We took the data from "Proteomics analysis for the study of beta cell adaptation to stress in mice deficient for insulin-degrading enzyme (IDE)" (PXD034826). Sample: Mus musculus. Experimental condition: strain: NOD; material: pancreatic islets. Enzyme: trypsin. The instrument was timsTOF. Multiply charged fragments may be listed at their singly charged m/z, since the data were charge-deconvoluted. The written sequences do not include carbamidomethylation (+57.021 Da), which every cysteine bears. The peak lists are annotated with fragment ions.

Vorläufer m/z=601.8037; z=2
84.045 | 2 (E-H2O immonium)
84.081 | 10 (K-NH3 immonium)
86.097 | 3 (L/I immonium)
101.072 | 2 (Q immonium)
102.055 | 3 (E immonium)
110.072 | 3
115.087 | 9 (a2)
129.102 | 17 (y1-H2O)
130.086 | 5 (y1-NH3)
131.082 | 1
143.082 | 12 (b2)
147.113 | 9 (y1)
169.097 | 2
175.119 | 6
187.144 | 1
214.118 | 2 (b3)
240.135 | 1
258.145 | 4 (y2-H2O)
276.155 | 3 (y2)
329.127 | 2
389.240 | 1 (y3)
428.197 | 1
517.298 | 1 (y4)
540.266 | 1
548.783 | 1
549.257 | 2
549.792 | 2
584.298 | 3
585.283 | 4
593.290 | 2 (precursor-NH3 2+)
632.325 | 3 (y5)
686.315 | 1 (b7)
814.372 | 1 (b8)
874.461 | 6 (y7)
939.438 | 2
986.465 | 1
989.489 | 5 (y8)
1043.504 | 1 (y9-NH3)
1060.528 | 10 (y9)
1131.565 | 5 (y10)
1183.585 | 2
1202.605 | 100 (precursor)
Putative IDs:
1. AAADNKDQLEK [0.99]
Chemical formula: C49H83N15O20; Intensity explained: 85%; Backbone bonds with an ion: 9 of 10; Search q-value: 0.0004; Protein: Receptor-type tyrosine-protein phosphatase N2 (Ptprn2, P80560); Taxon: Mus musculus; Observed mass: 1201.593 Da; Order not fixed by the main ion series: N5-K6